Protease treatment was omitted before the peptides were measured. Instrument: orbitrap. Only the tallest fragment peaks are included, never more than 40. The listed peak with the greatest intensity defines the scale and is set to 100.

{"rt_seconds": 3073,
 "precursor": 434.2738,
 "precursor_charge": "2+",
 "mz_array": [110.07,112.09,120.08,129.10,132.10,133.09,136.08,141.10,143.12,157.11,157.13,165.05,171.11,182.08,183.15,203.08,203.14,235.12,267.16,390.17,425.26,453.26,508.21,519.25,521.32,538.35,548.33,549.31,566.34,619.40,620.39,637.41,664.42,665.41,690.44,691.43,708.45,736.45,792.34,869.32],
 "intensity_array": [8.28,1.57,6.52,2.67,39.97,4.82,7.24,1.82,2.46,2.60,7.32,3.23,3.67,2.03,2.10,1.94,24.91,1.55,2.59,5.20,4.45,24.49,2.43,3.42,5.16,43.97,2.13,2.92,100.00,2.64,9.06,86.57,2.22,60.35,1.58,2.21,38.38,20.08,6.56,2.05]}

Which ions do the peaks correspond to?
[(132.10, "y1"), (203.14, "y2"), (453.26, "b5"), (566.34, "b6"), (665.41, "b7"), (736.45, "b8"), (548.33, "b6-18"), (549.31, "b6-17"), (425.26, "a5"), (538.35, "a6"), (637.41, "a7"), (708.45, "a8"), (143.12, "internal VA-28"), (171.11, "internal VA"), (112.09, "imm. R-17")]

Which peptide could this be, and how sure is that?
RPAGALVAL, probability 0.99

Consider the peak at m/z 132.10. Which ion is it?
Peak at m/z 132.10, assigned y1: the last residue (L), charge 1+.